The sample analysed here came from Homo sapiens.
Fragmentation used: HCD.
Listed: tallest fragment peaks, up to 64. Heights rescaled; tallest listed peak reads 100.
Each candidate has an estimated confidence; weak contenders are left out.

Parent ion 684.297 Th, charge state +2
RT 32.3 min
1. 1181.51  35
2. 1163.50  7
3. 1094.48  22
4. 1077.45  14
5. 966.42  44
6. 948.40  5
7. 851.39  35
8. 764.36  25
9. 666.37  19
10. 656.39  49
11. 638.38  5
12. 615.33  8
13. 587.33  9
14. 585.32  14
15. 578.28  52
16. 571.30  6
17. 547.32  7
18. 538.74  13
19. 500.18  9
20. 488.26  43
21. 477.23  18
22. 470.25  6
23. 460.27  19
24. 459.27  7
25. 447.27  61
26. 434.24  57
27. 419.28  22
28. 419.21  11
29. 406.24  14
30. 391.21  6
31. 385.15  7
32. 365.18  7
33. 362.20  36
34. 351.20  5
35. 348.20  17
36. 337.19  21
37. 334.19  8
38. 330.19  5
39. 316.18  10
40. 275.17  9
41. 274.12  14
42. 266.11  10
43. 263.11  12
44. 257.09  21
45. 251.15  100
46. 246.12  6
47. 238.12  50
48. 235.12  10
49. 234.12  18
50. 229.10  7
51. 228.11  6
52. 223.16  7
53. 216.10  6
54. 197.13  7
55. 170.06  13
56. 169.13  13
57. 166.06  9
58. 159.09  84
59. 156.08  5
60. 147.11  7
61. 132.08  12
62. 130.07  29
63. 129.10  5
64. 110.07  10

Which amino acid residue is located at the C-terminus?
Residue: lysine (K).

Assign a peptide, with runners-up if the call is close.
#1 WSQDSWTDSGAK	99%

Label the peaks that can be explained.
y1+ +K = 147.11, y3+ +GA = 275.17, y4+ +S = 362.20, y5+ +D = 477.23, y6+ +T = 578.28, y7+ +W = 764.36, y8+ +S = 851.39, y9+ +D = 966.42, y10+ +Q = 1094.48, y11+ +S = 1181.51, b2+ +WS = 274.12, y1-H2O+ = 129.10, y9-H2O+ = 948.40, y10-NH3+ = 1077.45, y10-H2O++ = 538.74, y11-H2O+ = 1163.50, b3-NH3+ = 385.15, b4-NH3+ = 500.18, a2+ = 246.12, internal-SGA = 216.10, imm W = 159.09

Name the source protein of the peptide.
Methyltransferase-like protein 22 (METTL22, Q9BUU2), residues 54 to 65.

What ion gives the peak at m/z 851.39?
m/z 851.39 is due to y8+, that is, the last 8 residues (SWTDSGAK), charge 1+.

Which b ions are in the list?
b2.